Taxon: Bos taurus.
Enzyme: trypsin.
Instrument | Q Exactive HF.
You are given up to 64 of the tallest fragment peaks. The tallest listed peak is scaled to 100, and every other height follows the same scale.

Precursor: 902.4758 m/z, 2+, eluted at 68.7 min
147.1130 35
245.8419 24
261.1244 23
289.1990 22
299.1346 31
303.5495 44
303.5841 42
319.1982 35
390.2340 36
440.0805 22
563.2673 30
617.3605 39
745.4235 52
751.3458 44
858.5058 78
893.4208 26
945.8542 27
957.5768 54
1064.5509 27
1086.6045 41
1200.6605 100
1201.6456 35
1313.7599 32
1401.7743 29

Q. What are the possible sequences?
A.
1. STQSSLNEVIQNLAATK [99%]

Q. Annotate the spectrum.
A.
147.1130  y_1 +K
319.1982  y_3 +AT
390.2340  y_4 +A
617.3605  y_6 +NL
745.4235  y_7 +Q
858.5058  y_8 +I
957.5768  y_9 +V
1086.6045  y_10 +E
1200.6605  y_11 +N
1313.7599  y_12 +L
299.1346  b_3-H2O

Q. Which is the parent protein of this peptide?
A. Glycine N-acyltransferase (GLYAT, Q2KIR7), residues 105 to 121 (shared; other genes: 1).

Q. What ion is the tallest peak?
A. You are looking at y_11 at m/z 1200.6605, which corresponds to the last 11 residues (NEVIQNLAATK), charge 1+.